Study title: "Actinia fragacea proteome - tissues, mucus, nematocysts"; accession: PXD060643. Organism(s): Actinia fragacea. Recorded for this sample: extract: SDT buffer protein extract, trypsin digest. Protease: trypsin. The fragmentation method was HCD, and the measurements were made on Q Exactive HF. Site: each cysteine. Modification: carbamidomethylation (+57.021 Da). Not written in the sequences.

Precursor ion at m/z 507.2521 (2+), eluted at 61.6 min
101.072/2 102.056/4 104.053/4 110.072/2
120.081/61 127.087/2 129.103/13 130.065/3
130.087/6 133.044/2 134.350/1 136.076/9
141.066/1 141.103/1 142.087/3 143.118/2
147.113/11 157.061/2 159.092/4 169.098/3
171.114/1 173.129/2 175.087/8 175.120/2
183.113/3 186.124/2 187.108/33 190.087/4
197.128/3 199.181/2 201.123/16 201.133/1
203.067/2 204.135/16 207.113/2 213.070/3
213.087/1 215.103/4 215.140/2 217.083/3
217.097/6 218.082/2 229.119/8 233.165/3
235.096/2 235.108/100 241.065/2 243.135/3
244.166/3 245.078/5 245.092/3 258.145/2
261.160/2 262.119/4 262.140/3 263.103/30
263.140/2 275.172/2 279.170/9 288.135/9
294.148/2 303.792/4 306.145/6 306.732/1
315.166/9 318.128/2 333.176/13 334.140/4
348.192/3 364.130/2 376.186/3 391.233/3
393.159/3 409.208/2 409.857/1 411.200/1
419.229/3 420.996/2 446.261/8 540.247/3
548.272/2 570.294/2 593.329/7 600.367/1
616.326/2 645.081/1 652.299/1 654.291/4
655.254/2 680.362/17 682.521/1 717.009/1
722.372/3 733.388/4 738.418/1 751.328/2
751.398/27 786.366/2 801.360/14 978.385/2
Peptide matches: {"DFASFIEGK": "firm, 99%"}
Modified residues: none
Molecular formula: C47H68N10O15
Calculated mass: 1012.4866 Da
Explained intensity: 63%
Cleavages seen: 7 of 8
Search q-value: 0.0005
Protein match: protein disulfide-isomerase (LOC116305384, A0A6P8IV09)
Neutral mass: 1012.490 Da
Stretches of unproven order: D1-F2
Marked peaks:
102.056 → Imm-E
120.081 → Imm-F
129.103 → y1-H2O+
130.087 → y1-NH3+
147.113 → y1+
186.124 → y2-H2O+
187.108 → y2-NH3+
204.135 → y2+
215.140 → internal-IE-CO
233.165 → internal-FI-CO
235.108 → a2+
243.135 → internal-IE
245.092 → b2-H2O+
261.160 → internal-FI
263.103 → b2+
306.145 → a3+
315.166 → y3-H2O+
333.176 → y3+
334.140 → b3+
348.192 → internal-SFI
419.229 → internal-ASFI
446.261 → y4+
593.329 → y5+
680.362 → y6+
733.388 → y7-H2O+
751.398 → y7+
Looks chimeric with: DVFNMFDK/2 at m/z 508.23, with b2+ 215.103, y2+ 262.140, y3+ 409.208, y4+ 540.247, y5+ 654.291, y6+ 801.360